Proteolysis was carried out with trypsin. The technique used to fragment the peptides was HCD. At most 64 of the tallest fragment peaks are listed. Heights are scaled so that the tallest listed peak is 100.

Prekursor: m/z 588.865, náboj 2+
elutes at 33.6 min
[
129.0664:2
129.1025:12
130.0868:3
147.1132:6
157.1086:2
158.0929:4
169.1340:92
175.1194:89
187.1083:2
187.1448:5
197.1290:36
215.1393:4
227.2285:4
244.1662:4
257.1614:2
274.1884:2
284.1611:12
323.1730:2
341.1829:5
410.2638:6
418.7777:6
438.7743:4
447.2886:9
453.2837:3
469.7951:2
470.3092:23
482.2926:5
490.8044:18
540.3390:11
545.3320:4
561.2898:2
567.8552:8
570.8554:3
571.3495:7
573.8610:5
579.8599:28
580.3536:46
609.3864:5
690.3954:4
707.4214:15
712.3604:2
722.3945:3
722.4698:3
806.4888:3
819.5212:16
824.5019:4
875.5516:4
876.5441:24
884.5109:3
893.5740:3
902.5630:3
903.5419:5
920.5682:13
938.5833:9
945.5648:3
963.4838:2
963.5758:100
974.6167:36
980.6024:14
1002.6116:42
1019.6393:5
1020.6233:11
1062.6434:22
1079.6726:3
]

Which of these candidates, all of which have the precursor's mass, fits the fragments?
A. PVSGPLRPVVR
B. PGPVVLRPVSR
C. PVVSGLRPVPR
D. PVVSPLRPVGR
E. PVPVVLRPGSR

Candidate A. Ion matches (b and y): 16 for A, 4 for B, 9 for C, 7 for D and 7 for E.

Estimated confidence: confident, 99%
Annotation: {"y1-H2O": 157.1086, "y1-NH3": 158.0929, "a2": 169.1340, "y1": 175.1194, "VS internal": 187.1083, "b2": 197.1290, "y2-NH3": 257.1614, "y2": 274.1884, "b3": 284.1611, "b4-H2O": 323.1730, "b4": 341.1829, "y7-NH3^2+": 410.2638, "y7^2+": 418.7777, "y8-NH3^2+": 438.7743, "y8^2+": 447.2886, "y4-NH3": 453.2837, "y4": 470.3092, "y9-NH3^2+": 482.2926, "y9^2+": 490.8044, "y10^2+": 540.3390, "parent-H2O^2+": 579.8599, "parent-NH3^2+": 580.3536, "y5-NH3": 609.3864, "b7-NH3": 690.3954, "b7": 707.4214, "y6-NH3": 722.4698, "y7-NH3": 819.5212, "a9": 875.5516, "y8-NH3": 876.5441, "y8": 893.5740, "b9": 903.5419, "y9-NH3": 963.5758, "a10": 974.6167, "y9": 980.6024, "b10": 1002.6116, "y10-NH3": 1062.6434, "y10": 1079.6726}